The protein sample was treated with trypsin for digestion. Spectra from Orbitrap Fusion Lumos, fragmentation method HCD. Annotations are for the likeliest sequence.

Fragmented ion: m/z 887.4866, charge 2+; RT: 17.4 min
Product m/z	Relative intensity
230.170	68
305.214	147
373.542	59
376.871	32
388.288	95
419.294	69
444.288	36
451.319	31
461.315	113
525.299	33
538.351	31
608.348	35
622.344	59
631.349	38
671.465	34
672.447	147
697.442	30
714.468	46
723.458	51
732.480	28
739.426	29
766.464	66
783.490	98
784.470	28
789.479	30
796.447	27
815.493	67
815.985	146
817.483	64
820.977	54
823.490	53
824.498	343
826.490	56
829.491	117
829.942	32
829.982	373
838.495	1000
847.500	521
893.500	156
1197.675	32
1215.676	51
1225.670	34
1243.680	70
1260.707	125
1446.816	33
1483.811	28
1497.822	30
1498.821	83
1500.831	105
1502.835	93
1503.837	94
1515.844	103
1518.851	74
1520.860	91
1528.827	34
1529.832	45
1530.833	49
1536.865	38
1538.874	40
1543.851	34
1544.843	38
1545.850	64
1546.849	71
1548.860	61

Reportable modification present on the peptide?
Yes. The peptide carries the following: a TMTpro tag on the N-terminus, phosphorylation on S4 and a TMTpro tag on K10.

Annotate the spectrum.
305.214 (cleaved tag); 451.319 (y1); 461.315 (b1); 538.351 (y2); 697.442 (b3-17); 714.468 (b3); 739.426 (y4); 783.490 (b4-98); 796.447 (y5); 838.495 (precursor-98(2+)); 893.500 (y6); 1215.676 (y9-98); 1225.670 (b9-98)

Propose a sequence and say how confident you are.
[TMTpro]-RPRS[Phospho]PGSNSK[TMTpro]
Confidence in the match: 99%

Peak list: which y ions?
y1, y2, y4, y5 and y6.